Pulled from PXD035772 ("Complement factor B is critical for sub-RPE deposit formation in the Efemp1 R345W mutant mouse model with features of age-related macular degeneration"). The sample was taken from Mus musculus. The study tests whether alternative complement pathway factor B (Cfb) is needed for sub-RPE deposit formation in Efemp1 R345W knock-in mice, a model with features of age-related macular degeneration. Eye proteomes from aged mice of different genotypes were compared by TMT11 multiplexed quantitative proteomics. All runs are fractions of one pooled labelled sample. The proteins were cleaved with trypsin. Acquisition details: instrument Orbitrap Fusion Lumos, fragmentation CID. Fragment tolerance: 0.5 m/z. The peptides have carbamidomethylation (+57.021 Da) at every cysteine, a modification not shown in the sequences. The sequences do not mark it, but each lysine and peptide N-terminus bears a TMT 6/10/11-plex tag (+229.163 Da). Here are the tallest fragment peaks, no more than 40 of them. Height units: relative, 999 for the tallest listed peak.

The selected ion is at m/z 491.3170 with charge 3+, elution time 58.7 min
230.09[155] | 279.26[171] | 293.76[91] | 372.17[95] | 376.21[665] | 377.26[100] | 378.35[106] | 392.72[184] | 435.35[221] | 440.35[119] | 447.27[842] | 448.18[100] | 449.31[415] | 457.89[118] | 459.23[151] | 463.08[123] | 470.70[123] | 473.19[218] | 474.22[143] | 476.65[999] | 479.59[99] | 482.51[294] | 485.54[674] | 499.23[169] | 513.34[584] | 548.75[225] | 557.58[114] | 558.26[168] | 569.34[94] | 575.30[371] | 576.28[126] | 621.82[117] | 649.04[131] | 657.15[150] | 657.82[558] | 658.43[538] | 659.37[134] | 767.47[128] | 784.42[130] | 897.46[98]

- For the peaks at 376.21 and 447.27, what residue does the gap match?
  Gap 71.06: alanine (A), residue mass 71.04.

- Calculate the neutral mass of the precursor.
  Mass (neutral) 1470.929 Da, computed as (m/z − 1.00728) × 3.

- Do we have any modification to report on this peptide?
  The answer is no.

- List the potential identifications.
  RVTPTLQAK, probability 99%

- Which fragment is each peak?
  293.76 b3++; 376.21 y1; 377.26 y1 iso1; 392.72 b5++; 440.35 b6-H2O++; 447.27 y2; 448.18 y2 iso1; 449.31 b6++; 485.54 p-H2O+++; 513.34 b7++; 548.75 b8++; 558.26 y3-NH3 or a3; 569.34 b3-NH3; 575.30 y3; 576.28 y3 iso1; 784.42 b5; 897.46 b6